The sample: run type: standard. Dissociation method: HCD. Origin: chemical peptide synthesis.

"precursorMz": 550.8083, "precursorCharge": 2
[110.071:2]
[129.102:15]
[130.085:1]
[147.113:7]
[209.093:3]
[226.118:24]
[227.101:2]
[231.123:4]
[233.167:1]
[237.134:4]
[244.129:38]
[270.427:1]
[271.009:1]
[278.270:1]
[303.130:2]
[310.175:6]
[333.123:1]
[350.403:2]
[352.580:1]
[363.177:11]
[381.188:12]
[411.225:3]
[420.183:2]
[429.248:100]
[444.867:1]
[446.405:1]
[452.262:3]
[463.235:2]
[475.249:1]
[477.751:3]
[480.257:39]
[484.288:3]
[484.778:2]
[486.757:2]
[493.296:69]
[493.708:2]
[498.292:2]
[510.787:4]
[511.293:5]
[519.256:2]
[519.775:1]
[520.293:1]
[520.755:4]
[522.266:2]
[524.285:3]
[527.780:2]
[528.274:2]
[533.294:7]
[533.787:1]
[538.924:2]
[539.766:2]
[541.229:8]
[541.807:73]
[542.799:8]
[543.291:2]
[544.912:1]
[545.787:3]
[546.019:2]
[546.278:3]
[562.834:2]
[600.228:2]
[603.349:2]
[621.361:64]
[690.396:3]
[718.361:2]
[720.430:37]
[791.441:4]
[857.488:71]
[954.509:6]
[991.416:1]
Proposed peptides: {"DKHVPLTYK": "very high, 99%"}
Modified residues: none; Elemental formula: C51H81N13O14; Monoisotopic mass: 1099.6026 Da; Precursor mass error: -0.5 ppm; Matched intensity: 86%; Observed mass: 1099.602 Da; Residues whose order the peaks leave open: P5-L6
Peak assignments: y1 +K = 147.113 | y2 +Y = 310.175 | y3 +T = 411.225 | y5 +PL = 621.361 | y6 +V = 720.430 | y7 +H = 857.488 | y7++ = 429.248 | y8++ +K = 493.296 | b2 +DK = 244.129 | b3 +H = 381.188 | b4 +V = 480.257 | b6 +PL = 690.396 | b7 +T = 791.441 | b8 +Y = 954.509 | b8++ = 477.751 | y1-H2O = 129.102 | y1-NH3 = 130.085 | y5-H2O = 603.349 | y8-H2O++ = 484.288 | y8-NH3++ = 484.778 | b2-H2O = 226.118 | b2-NH3 = 227.101 | b3-H2O = 363.177 | b4-NH3 = 463.235 | a4 = 452.262 | p-H2O++ = 541.807 | internal-HV = 237.134 | imm(H) = 110.071